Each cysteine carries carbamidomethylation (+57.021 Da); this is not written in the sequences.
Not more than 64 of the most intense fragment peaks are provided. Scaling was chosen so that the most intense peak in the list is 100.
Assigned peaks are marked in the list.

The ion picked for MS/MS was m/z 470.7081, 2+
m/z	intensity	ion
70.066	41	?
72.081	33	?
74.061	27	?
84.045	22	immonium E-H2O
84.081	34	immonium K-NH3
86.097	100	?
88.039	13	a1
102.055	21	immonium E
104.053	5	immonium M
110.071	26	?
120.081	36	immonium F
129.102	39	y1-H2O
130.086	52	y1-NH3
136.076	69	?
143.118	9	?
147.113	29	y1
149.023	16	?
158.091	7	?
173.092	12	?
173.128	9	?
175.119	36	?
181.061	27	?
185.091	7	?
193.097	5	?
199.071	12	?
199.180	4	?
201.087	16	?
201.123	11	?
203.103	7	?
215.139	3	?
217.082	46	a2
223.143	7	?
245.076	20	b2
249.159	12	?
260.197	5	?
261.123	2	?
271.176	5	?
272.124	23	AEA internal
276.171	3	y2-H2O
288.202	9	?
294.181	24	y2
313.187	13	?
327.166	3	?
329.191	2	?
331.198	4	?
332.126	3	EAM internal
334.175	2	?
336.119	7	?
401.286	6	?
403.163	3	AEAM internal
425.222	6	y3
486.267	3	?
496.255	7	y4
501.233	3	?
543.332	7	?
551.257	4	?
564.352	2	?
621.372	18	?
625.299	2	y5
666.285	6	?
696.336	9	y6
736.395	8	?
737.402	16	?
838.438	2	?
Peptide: DEAEAMFK 99%
Molecular formula: C40H61N9O15S
Precursor mass error: +0.9 ppm
Matched intensity: 39%
Bonds covered: 6 of 7
Source protein: EF-hand domain-containing protein (A0A5K4FCA5)
Position in protein: 332-339
Probable second peptide in the scan: TTDGYLLR (2+, m/z 469.75): y1 175.12, b2 203.10, y2 288.20, y3 401.29, y4 564.35, y5 621.37, y6 736.40

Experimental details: Origin (species): Schistosoma mansoni. Conditions of this sample: material: male head; time: adult, 45 days after mouse infection; sex: male. Protein digestion was performed with trypsin.